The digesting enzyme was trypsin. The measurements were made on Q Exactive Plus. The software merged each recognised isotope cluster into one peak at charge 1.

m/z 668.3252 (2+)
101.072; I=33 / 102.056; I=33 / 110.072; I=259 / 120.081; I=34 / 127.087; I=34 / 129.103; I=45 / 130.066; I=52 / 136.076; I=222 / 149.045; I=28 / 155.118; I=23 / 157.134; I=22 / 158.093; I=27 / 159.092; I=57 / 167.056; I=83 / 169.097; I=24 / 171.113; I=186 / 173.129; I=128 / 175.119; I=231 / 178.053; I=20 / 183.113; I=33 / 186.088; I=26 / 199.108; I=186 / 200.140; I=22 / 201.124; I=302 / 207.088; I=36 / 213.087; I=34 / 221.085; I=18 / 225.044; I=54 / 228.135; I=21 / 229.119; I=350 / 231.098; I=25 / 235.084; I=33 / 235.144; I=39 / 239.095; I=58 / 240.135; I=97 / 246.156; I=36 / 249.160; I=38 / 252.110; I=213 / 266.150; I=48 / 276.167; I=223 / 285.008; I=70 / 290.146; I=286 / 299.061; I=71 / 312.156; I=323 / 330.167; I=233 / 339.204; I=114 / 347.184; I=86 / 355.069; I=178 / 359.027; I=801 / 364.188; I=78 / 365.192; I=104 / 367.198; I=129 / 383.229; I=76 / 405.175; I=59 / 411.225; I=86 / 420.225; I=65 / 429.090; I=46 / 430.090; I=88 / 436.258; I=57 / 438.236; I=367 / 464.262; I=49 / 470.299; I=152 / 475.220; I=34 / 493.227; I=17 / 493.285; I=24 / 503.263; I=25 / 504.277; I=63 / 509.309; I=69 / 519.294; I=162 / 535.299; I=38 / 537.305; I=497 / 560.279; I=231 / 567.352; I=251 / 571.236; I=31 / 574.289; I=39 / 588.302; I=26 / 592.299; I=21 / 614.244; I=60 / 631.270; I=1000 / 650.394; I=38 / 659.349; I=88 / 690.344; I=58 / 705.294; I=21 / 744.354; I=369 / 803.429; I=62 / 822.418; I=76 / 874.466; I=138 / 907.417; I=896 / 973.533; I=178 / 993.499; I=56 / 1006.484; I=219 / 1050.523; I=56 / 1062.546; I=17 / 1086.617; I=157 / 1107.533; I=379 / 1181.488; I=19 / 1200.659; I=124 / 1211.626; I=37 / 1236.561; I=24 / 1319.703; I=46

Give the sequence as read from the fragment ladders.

Neutral mass 1334.636 Da (precursor m/z 668.3252, 2+).

y ladder as read from the C-terminus, with water plus a proton (19.018) as the base:
y1 175.119: +156.101 = R
y2 290.146: +115.027 = D
y3 405.175: +115.029 = D
y5 631.270: +226.095 = a gap consistent with E + P
y6 744.354: +113.084 = L/I
y7 907.417: +163.063 = Y
y8 1006.484: +99.067 = V
y9 1107.533: +101.049 = T
How far from the last y ion to MH+? 228.11 = a gap consistent with D + L/I, or E + V, or M + P

b ladder, starting at 1.007 for a proton, read from the N-terminus:
b2 229.119: +228.112 = a gap consistent with D + L/I, or E + V, or M + P
b3 330.167: +101.048 = T
b5 592.299: +262.132 = a gap consistent with V + Y

These singly charged ions give only part of the sequence: {228.112}TVYL{226.095}DDR. Mass does not tell L from I, so L stands for either.

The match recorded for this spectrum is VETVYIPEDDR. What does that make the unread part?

VE weighs 228.111, for the gap of 228.112.
PE weighs 226.095, for the gap of 226.095.
Its calculated mass is 1334.635 Da, and the precursor gives 1334.636.

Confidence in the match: 99%
Ion assignments: {"175.119": "y1", "290.146": "y2", "405.175": "y3", "631.270": "y5", "744.354": "y6", "907.417": "y7", "1006.484": "y8", "1107.533": "y9", "229.119": "b2", "330.167": "b3", "592.299": "b5", "158.093": "y1-17", "614.244": "y5-17", "312.156": "b3-18", "411.225": "b4-18", "574.289": "b5-18", "201.124": "a2", "213.087": "int ET-18", "231.098": "int ET", "364.188": "int TVY", "493.227": "int ETVY", "102.056": "imm(E)", "136.076": "imm(Y)"}